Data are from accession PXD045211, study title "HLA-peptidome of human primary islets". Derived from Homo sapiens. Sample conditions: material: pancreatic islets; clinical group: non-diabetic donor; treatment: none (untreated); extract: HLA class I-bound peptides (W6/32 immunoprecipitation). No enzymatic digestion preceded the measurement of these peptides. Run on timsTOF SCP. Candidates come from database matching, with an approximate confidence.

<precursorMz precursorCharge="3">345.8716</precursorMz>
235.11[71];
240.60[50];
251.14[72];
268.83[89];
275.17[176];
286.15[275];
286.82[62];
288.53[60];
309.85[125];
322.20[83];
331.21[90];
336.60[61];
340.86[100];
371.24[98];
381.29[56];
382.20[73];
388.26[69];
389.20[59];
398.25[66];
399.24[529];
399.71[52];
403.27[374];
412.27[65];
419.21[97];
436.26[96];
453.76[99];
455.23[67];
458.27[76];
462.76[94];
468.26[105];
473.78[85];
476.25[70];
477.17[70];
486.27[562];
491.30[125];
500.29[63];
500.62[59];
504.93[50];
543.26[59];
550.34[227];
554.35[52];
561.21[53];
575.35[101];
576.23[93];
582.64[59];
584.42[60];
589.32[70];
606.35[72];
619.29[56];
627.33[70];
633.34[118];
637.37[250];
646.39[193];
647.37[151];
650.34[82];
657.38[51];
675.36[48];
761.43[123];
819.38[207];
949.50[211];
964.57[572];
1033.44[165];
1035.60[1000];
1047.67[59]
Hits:
1. RELSFKKGA (confidence 99%)
Modified residues: none
Intensity explained: 49%
Backbone bonds with an ion: 6 of 8
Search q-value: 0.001
Measured neutral mass: 1034.593 Da
Order taken from the database: R1-E2, K7-G8
Peak identities: 275.17 (y3) | 286.15 (b2) | 371.24 (a3) | 382.20 (b3-NH3) | 399.24 (b3) | 403.27 (y4) | 436.26 (b7-H2O²⁺) | 458.27 (a4) | 468.26 (b4-H2O) | 473.78 (b8²⁺) | 486.27 (b4) | 491.30 (int SFKK) | 550.34 (y5) | 633.34 (b5) | 637.37 (y6) | 761.43 (b6) | 1035.60 (precursor)